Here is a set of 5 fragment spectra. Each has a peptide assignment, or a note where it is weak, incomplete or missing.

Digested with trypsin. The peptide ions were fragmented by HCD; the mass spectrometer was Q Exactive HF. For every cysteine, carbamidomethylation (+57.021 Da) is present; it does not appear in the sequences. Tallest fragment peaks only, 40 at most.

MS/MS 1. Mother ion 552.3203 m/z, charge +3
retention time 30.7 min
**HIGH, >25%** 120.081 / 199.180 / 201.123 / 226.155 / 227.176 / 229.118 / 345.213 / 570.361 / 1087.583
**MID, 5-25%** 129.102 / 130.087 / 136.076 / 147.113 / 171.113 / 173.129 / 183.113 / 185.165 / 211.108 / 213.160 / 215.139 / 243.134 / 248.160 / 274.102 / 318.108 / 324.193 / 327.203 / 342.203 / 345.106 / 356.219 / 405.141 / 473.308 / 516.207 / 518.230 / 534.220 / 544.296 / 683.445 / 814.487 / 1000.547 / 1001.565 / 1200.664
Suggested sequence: LLEVLSGEMLPKPTK (confidence 99%)
Formula: C75H131N17O22S
Theoretical neutral mass: 1653.9375 Da
Intensity explained: 88%
Observed mass: 1653.939 Da
Residues whose order the peaks leave open: G7-E8
Annotation:
y1-18	129.102
y1-17	130.087
y1	147.113
int LS-28	173.129
int LS-18	183.113
int VL-28	185.165
a2	199.180
int LS	201.123
int EV-18	211.108
int VL	213.160
int LE-28	215.139
int PK	226.155
b2	227.176
int EV	229.118
int LE	243.134
y2	248.160
int SGE	274.102
int LEV-18	324.193
y3-18	327.203
int LEV	342.203
y3	345.213
b3	356.219
int SGEM	405.141
y4	473.308
y10^2	544.296
y5	570.361
y6	683.445
y7	814.487
y9	1000.547
y10	1087.583
y11	1200.664

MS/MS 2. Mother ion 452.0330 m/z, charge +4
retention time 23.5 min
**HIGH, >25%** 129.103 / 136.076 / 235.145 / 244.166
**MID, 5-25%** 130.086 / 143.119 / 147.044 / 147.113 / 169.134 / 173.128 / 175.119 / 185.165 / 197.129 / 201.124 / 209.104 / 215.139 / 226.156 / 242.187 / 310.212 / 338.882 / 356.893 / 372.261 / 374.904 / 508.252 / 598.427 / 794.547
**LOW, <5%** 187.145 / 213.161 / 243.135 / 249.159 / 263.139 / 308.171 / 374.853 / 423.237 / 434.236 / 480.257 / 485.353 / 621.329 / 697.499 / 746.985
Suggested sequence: YVLEAHGLKPVILKPK (confidence 98%)
Formula: C87H145N21O20
Theoretical neutral mass: 1804.0975 Da
Intensity explained: 70%
Observed mass: 1804.103 Da
Residues whose order the peaks leave open: Y1-V2, L3-K9
Annotation:
y1-18	129.103
y1-17	130.086
Y immonium	136.076
y1	147.113
int PV-28	169.134
int VL-28	185.165
int PV	197.129
int AH	209.104
int VL	213.161
int LE-28	215.139
y2-18	226.156
a2	235.145
int LK	242.187
int LE	243.135
y2	244.166
b2	263.139
int HGL	308.171
int PVI	310.212
y3	372.261
y5	598.427
y6	697.499
y7	794.547

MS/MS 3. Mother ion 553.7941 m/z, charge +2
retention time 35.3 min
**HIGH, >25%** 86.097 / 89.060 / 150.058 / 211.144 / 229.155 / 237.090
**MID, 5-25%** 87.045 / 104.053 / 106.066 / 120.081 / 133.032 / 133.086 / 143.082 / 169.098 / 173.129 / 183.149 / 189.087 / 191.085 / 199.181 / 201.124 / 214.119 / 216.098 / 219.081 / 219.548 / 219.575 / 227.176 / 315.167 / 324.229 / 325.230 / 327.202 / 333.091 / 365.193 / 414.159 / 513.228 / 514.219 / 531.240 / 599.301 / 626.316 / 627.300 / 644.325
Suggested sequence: none found
Observed mass: 1105.574 Da

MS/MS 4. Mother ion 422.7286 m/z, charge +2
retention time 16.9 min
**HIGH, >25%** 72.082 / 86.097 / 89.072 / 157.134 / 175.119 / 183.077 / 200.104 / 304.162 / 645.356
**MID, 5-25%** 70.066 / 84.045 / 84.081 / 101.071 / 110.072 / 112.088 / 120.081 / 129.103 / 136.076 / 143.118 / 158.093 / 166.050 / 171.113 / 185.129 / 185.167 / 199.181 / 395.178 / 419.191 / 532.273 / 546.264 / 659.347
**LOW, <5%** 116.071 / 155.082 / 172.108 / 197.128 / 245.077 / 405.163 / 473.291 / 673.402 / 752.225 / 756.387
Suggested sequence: AQLIDER (confidence 95%)
Formula: C35H61N11O13
Theoretical neutral mass: 843.4450 Da
Intensity explained: 56%
Observed mass: 843.443 Da
Residues whose order the peaks leave open: A1-Q2
Annotation:
E-18 immonium	84.045
L/I immonium	86.097
Q immonium	101.071
R-17 immonium	112.088
y1-17	158.093
a2	172.108
y1	175.119
b2-17	183.077
b2	200.104
int DE	245.077
y2	304.162
y3	419.191
y4	532.273
y5	645.356
y6-17	756.387

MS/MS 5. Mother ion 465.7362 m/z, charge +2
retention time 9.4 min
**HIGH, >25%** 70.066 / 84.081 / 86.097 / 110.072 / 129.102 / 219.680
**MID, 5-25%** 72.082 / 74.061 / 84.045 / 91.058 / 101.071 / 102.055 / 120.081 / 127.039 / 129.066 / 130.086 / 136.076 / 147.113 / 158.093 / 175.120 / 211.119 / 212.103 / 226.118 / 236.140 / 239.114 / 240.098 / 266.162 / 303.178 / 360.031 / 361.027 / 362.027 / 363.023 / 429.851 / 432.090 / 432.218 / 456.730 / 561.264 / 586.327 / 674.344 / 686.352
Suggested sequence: QQIEEQR (confidence 90%)
Formula: C37H63N13O15
Theoretical neutral mass: 929.4567 Da
Intensity explained: 30%
Observed mass: 929.458 Da
Residues whose order the peaks leave open: none
Annotation:
E-18 immonium	84.045
L/I immonium	86.097
a1	101.071
E immonium	102.055
y1-17	158.093
y1	175.120
b2-18	239.114
b2-17	240.098
y2	303.178
y3	432.218
precursor-18^2	456.730
y4	561.264
y5	674.344